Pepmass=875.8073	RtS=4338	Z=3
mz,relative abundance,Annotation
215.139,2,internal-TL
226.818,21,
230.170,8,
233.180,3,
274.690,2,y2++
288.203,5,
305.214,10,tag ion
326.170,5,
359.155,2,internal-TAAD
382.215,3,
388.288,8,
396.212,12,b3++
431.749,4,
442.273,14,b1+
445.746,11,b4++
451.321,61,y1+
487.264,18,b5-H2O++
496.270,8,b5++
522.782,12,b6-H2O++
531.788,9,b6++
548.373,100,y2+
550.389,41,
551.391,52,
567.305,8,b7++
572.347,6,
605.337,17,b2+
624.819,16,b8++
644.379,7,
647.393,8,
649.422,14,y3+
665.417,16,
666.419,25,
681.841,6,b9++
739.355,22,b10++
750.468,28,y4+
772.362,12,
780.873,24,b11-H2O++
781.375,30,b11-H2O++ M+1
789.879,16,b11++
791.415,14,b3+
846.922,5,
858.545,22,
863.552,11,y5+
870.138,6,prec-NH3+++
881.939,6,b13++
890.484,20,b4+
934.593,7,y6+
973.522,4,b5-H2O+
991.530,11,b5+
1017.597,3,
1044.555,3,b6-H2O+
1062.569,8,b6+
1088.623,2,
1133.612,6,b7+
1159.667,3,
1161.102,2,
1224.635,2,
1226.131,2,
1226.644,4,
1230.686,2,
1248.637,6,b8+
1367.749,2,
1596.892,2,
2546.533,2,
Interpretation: (+304.21)-HYWVTAADNDTLAITTPK(+304.21)
P(correct): 0.99
Mods: a TMTpro tag on the N-terminus and a TMTpro tag on K18; Elemental formula: C107[13C]14H187N25[15N]4O35; Calculated monoisotopic mass: 2624.4095 Da; Backbone bonds with an ion: 17 of 17; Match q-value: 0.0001; Measured neutral mass: 2624.400 Da; Residues the ladder does not order: none

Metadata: Peptides were produced with trypsin as the protease. MS instrument: Orbitrap Fusion Lumos.